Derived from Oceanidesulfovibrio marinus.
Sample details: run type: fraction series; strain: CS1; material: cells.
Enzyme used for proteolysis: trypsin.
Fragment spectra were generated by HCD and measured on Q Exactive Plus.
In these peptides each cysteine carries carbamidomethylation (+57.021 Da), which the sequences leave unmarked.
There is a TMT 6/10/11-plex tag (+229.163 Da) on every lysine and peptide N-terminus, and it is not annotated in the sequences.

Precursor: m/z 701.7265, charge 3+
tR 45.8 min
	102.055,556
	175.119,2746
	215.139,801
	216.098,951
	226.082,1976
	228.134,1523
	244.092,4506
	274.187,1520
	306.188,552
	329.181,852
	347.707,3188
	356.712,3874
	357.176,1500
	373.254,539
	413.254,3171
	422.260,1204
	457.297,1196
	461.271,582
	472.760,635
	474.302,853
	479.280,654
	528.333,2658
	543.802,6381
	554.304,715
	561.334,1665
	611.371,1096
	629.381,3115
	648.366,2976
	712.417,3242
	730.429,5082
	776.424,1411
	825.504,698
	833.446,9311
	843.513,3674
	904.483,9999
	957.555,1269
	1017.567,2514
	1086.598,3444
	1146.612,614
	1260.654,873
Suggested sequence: GGLATTLNEIAGQSSTVVR
Chance of being right: 0.99
Formula: C86[13C]4H156N25[15N]O31
Theoretical neutral mass: 2102.1534 Da
Precursor error: +2.0 ppm
Share of listed intensity explained: 78%
Cleavages seen: 16 of 18
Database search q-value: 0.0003
From protein: Hydrogenase expression/formation protein HypE (hypE, A0ABX6NI24)
Organism: Oceanidesulfovibrio marinus
Order not shown by the fragments: G1-L3
Peak annotations:
  102.055 imm E
  175.119 y1
  215.139 internal TL
  216.098 internal QS
  226.082 internal NE-H2O
  228.134 internal LN
  244.092 internal NE
  274.187 y2
  329.181 internal TLN
  357.176 internal LNE
  373.254 y3
  457.297 b3
  474.302 y4
  528.333 b4
  561.334 y5
  611.371 b5-H2O
  629.381 b5
  648.366 y6
  712.417 b6-H2O
  730.429 b6
  776.424 y7
  825.504 b7-H2O
  833.446 y8
  843.513 b7
  904.483 y9
  957.555 b8
  1017.567 y10
  1086.598 b9
  1146.612 y11
  1260.654 y12